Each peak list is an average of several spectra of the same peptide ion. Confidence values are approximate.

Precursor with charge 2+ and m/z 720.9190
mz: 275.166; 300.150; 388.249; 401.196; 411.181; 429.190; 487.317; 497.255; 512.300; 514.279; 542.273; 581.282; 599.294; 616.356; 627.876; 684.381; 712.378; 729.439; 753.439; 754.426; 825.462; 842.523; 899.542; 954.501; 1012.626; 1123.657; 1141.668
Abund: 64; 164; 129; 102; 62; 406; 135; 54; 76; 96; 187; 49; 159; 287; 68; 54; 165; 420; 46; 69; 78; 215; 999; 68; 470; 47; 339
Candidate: N[Deamidated]AIELGLLEVLQK (99%)
Elemental formula: C65H113N15O21
Calculated monoisotopic mass: 1439.8235 Da
Explained intensity: 95%
From protein: Caffeic acid 3-O-methyltransferase (COMT, Q06509)
Residues: 35-47
Protein's organism: Zea mays
Residues whose order the peaks leave open: N1-A2, Q12-K13
Ion assignments: 275.166 -> y2 | 300.150 -> b3 | 388.249 -> y3 | 401.196 -> a4 | 411.181 -> b4-H2O | 429.190 -> b4 | 487.317 -> y4 | 514.279 -> a5 | 542.273 -> b5 | 581.282 -> b6-H2O | 599.294 -> b6 | 616.356 -> y5 | 627.876 -> y11²⁺ | 684.381 -> a7 | 712.378 -> b7 | 729.439 -> y6 | 825.462 -> b8 | 842.523 -> y7 | 899.542 -> y8 | 954.501 -> b9 | 1012.626 -> y9 | 1123.657 -> y10-H2O | 1141.668 -> y10

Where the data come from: The biological source of the sample is Zea mays. The fragments were produced by CID.